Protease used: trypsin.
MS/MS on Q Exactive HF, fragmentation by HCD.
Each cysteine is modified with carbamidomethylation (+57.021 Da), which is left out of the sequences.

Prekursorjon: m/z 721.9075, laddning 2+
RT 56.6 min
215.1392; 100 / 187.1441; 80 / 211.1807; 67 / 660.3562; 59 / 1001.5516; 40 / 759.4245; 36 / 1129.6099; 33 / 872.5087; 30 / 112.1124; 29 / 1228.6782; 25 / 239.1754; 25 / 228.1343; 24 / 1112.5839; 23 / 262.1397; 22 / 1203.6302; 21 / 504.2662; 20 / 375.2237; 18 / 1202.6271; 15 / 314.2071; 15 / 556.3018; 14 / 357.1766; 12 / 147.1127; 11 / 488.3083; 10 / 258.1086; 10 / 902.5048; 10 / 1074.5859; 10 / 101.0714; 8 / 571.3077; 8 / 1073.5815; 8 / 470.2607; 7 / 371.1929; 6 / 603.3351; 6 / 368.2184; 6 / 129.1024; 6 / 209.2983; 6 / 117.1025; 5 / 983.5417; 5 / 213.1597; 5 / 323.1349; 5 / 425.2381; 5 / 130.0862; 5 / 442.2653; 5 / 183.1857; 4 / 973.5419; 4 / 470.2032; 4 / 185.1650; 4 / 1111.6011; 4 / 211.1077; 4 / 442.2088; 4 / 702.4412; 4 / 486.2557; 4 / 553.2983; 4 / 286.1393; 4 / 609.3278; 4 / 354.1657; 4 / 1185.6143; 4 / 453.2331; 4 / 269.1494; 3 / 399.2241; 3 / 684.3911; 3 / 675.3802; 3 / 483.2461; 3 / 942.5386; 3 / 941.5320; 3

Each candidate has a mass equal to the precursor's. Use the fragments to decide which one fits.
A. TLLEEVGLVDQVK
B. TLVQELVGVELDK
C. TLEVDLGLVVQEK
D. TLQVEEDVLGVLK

B - TLVQELVGVELDK. Per candidate, the matched b and y ions number 3 for A, 16 for B, 3 for C and 7 for D.

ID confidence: 99%
Peak labels: 101.0714 -> immonium Q, 129.1024 -> y1-H2O, 130.0862 -> y1-NH3, 147.1127 -> y1, 185.1650 -> int LV-CO, 187.1441 -> a2, 213.1597 -> int LV, 215.1392 -> b2, 228.1343 -> int VQ, 258.1086 -> int QE, 262.1397 -> y2, 286.1393 -> int GVE, 314.2071 -> b3, 357.1766 -> int VQE, 371.1929 -> int QEL, 375.2237 -> y3, 399.2241 -> int ELVG, 425.2381 -> b4-NH3, 442.2653 -> b4, 470.2607 -> int LVQE, 486.2557 -> y4-H2O, 504.2662 -> y4, 553.2983 -> b5-H2O, 556.3018 -> y10-H2O++, 571.3077 -> b5, 603.3351 -> y5, 660.3562 -> y6, 684.3911 -> b6, 759.4245 -> y7, 872.5087 -> y8, 983.5417 -> y9-H2O, 1001.5516 -> y9, 1111.6011 -> y10-H2O, 1112.5839 -> y10-NH3, 1129.6099 -> y10, 1228.6782 -> y11